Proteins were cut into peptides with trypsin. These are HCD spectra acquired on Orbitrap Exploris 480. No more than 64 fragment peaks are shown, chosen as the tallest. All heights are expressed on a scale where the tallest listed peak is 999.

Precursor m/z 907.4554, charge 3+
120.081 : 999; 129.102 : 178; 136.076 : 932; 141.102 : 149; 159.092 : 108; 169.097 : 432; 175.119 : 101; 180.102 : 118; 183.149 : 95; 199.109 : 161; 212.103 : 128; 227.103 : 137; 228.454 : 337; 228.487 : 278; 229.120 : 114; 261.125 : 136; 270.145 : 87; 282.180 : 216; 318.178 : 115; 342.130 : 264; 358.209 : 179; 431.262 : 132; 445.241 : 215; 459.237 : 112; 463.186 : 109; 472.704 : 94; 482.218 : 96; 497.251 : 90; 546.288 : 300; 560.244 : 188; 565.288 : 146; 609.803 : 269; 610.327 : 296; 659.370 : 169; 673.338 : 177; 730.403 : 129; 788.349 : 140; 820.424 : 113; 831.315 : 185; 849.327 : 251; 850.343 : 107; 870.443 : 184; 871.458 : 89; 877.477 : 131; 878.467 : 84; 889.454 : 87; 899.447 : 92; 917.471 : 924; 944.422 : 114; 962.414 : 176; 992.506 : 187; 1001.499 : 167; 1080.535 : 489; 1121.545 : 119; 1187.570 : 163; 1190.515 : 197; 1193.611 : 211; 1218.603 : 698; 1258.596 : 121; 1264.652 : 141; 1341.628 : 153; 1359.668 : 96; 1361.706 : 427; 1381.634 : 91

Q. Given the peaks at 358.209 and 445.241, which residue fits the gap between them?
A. The separation is 87.032, consistent with serine (S) at residue mass 87.032.

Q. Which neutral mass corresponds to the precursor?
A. In daltons, 2719.344, from (m/z − 1.00728) × 3.

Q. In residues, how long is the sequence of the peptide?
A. Length: 24 residues.

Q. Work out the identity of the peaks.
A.
358.209 → y(3) +PNK
445.241 → y(4) +S
673.338 → y(6) +LD
820.424 → y(7) +F
917.471 → y(8) +P
459.237 → y(8)^2
1080.535 → y(9) +Y
1193.611 → y(10) +I
1264.652 → y(11) +A
1361.706 → y(12) +P
610.327 → b(5)
870.443 → b(7) +PY
1001.499 → b(8) +M
1187.570 → b(10) +EG
1258.596 → b(11) +A
129.102 → y(1)-18
899.447 → y(8)-18
1341.628 → b(12)-18
183.149 → a(2)
141.102 → internal-PA-28
169.097 → internal-PA
199.109 → internal-TP
212.103 → internal-NP
229.120 → internal-LD
261.125 → internal-PY
270.145 → internal-ATP
282.180 → internal-PAI
497.251 → internal-PWVN
120.081 → imm. F
136.076 → imm. Y
159.092 → imm. W

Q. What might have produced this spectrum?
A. LPWVNPYMEGATPAIYPFLDSPNK
Probability: 0.99
Next best: none close

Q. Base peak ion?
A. m/z 120.081 is assigned as imm. F, that is, the immonium ion of phenylalanine.

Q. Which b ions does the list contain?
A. b5, b7, b8, b10 and b11.